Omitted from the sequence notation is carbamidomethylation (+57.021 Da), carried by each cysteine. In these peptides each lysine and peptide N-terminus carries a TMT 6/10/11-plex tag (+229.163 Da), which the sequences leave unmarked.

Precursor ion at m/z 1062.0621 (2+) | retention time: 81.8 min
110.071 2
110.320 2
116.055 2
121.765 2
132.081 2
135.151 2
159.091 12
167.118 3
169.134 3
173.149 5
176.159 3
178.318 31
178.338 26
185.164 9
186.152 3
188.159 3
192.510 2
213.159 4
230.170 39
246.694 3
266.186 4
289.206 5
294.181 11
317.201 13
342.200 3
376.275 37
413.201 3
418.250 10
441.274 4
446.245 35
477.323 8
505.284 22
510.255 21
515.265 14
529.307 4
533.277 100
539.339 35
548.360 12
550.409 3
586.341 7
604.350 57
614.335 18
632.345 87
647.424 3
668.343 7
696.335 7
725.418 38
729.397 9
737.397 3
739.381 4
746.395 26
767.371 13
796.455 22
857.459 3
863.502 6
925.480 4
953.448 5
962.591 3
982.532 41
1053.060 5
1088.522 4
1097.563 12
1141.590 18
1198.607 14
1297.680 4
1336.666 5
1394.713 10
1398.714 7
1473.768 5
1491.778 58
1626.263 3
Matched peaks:
159.09,imm W
230.17,tag ion
289.21,a1
294.18,int. VPP
317.20,b1
376.28,y1
413.20,int. ESVP
418.25,a2
446.25,b2
505.28,a3
510.26,int. PPVTD
515.27,b3-H2O
533.28,b3
539.34,y2
604.35,a4
614.34,b4-H2O
632.35,b4
696.34,int. PPVTDW
725.42,y3
729.40,b5
737.40,y10-H2O(2+)
746.40,y10(2+)
796.46,y4
982.53,y5
1053.06,p-H2O(2+)
1097.56,y6
1141.59,b9
1198.61,y7
1297.68,y8
1398.71,b11
1473.77,y10-H2O
1491.78,y10
Candidate sequences:
1. SESVPPVTDWAWYK: confident
Elemental formula: C95[13C]8H149N19[15N]2O27
Calculated monoisotopic mass: 2122.1141 Da
Precursor mass error: -2.1 ppm
Explained intensity: 78%
Bonds covered: 13 of 13
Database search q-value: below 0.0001
Source protein: Basigin (BSG, P35613)
Stretches of unproven order: none

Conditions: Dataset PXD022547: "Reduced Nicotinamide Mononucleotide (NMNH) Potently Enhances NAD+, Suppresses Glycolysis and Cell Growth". The material is from Homo sapiens. Digestion of the proteins employed trypsin. Instrument: Orbitrap Fusion Lumos; fragmentation: HCD.